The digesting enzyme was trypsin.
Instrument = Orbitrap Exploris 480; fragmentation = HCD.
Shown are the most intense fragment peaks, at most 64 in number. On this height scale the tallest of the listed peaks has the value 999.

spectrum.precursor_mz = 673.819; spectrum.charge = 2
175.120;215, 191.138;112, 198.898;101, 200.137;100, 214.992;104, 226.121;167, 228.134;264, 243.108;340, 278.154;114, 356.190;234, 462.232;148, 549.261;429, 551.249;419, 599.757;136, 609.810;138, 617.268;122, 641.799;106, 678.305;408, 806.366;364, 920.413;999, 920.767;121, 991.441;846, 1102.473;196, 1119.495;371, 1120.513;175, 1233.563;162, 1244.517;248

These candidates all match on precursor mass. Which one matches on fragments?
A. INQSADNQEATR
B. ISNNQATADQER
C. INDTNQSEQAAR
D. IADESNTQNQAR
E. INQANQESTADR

E. Matched fragment ions of the b and y series: 7 for A, 3 for B, 5 for C, 3 for D and 12 for E.

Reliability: 0.99
Fragment matches:
* 920.413 = y(8)
* 991.441 = y(9)
* 549.261 = y(5)
* 551.249 = y(10)-H2O++
* 678.305 = y(6)
* 1119.495 = y(10)
* 806.366 = y(7)
* 243.108 = internal NQ
* 228.134 = b(2)
* 356.190 = b(3)
* 175.120 = y(1)
* 1102.473 = y(10)-NH3
* 1233.563 = y(11)
* 462.232 = y(4)
* 617.268 = y(11)++
* 200.137 = a(2)